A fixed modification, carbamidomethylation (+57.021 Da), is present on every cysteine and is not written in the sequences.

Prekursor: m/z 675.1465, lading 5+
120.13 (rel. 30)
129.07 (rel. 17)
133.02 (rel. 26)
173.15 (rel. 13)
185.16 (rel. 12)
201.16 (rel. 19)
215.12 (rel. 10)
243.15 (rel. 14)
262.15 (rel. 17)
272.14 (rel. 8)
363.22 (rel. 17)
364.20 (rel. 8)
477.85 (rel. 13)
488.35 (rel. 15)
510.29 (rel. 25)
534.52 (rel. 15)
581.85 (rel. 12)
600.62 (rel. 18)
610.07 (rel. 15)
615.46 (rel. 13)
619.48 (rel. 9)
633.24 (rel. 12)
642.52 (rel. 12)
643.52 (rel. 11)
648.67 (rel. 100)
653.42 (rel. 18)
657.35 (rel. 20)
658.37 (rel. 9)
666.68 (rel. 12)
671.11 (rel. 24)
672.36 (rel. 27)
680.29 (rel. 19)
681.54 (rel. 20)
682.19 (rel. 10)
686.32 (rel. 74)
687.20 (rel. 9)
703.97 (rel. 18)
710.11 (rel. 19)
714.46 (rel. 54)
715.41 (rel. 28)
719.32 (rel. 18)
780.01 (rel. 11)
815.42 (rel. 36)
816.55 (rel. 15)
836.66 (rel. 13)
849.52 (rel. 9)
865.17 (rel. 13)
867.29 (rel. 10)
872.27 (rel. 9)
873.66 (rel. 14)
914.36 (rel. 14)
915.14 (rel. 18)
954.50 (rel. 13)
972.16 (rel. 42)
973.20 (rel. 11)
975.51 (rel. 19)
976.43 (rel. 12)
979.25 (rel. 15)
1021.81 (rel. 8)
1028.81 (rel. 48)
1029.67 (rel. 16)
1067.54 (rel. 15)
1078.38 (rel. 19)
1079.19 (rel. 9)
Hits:
#1 VTAERDPANLPHKELGVDLVLECTGFFTDK 0.99
Mods: only the fixed ones
Error: +2.8 ppm
Intensity explained: 60%
Bonds covered: 18 of 29
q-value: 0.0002
Annotated peaks:
648.67 → b18(3+)
686.32 → b19(3+)
714.46 → y6
1028.81 → b19(2+)
972.16 → y17(2+) or b18(2+)
815.42 → y7
120.13 → Imm-F
715.41 → y6 isotope
672.36 → b6
510.29 → y4
657.35 → y5
1078.38 → b20(2+)
975.51 → y8
201.16 → b2
262.15 → y2
363.22 → y3
816.55 → y7 isotope
1067.54 → b10
488.35 → y8(2+)
534.52 → b10(2+)
173.15 → a2
836.66 → b15(2+)
477.85 → b9(2+)
865.17 → b16(2+)
954.50 → b9
976.43 → y8 isotope
780.01 → b14(2+)
658.37 → y5 isotope
272.14 → b3

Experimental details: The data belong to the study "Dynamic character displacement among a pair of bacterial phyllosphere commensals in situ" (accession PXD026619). The study's record names Rhizobium sp. Leaf68 and Sphingomonas sp. Leaf257. Digestion of the proteins employed trypsin. Recorded with HCD fragmentation (instrument: Orbitrap Fusion). Low-resolution MS/MS; allow 0.5 m/z on fragment masses.